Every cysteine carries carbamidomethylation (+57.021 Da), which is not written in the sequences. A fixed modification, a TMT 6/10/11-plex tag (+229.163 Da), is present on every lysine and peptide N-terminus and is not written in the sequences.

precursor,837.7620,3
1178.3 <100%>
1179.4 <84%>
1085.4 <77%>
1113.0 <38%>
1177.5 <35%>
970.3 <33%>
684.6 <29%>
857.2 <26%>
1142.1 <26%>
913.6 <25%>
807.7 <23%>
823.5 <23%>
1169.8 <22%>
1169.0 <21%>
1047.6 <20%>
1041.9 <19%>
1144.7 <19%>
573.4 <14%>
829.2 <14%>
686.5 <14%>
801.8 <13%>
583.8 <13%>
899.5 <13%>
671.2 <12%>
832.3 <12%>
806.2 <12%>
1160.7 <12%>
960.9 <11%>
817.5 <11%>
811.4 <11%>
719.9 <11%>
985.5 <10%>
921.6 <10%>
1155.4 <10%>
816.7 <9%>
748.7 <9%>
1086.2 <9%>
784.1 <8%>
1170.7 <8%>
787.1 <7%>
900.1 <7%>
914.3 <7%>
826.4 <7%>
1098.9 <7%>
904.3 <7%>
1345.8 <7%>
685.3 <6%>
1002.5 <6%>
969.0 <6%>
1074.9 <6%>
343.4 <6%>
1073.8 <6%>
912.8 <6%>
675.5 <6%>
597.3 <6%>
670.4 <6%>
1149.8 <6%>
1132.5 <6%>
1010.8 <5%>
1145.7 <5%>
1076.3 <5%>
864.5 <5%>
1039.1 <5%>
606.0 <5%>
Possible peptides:
* LSLQNCGLTEAGCGILPGMLR plus a sodium ion in place of a proton (+21.982 Da), site not determined (about even)
Measured neutral mass: 2510.264 Da
Marked peaks: y20++ 1085.4, b19++ 1113.0, b16++ 970.3, b10++ 684.6, b14++ 857.2, b15++ 913.6, b20++ 1169.0, y19++ 1041.9, y11 1144.7, y5 573.4, y6 686.5, b11++ 719.9, b12++ 748.7, y15++ 784.1, b7 1002.5, b1 343.4, y10 1073.8, b10-H2O++ 675.5, y11 isotope 1145.7

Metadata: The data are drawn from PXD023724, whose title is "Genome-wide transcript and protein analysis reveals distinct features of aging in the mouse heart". The sample originates from Mus musculus. The protease used was trypsin. Instrument: Orbitrap Fusion (fragmentation by CID). Low-resolution MS/MS; allow 0.5 m/z on fragment masses.